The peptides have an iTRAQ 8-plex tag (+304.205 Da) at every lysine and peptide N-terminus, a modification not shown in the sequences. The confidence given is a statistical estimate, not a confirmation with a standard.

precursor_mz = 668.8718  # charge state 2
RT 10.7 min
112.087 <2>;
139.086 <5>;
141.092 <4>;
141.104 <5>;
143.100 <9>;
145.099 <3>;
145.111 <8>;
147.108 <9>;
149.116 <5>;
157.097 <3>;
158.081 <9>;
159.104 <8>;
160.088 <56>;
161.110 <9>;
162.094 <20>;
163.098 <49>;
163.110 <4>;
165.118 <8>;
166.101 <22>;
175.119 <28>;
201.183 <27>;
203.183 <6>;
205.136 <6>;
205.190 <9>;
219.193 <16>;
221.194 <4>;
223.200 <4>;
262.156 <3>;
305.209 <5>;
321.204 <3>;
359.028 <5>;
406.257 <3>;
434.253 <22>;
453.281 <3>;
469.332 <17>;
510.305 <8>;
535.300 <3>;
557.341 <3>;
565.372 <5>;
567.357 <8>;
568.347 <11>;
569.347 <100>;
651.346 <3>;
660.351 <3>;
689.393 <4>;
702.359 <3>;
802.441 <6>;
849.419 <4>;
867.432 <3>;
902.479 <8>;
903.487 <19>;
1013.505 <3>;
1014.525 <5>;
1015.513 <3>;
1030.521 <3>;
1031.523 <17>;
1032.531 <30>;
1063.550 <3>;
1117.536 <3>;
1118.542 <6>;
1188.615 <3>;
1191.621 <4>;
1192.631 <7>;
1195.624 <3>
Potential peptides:
- ETGSTSPVVR - fairly high, 90%
Modified residues: only the fixed ones
Elemental formula: C49[13C]7H97N16[15N]O20
Precursor mass error: -0.8 ppm
Backbone bonds with an ion: 6 of 9
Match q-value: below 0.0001
Measured neutral mass: 1335.729 Da
Stretches of unproven order: G3-T5, P7-V8
Assigned peaks:
* 112.087 = imm. R-NH3
* 175.119 = y1
* 305.209 = whole tag
* 406.257 = a1
* 434.253 = b1
* 453.281 = y4-NH3
* 535.300 = b2
* 557.341 = y5
* 660.351 = p-NH3++
* 802.441 = y8
* 849.419 = b6-H2O
* 867.432 = b6
* 903.487 = y9
* 1063.550 = b8

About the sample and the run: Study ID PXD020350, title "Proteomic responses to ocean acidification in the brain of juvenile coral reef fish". Source species: Acanthochromis polyacanthus. The sample: material: whole brain; time: juvenile, 5 weeks old; extract: protein, tryptic peptides, SCX fractionated; mixed channels: control and elevated CO2 (short-term, long-term, inter-generational) for sensitive and tolerant parental phenotypes. The proteins underwent trypsin digestion. The data come from Q Exactive HF.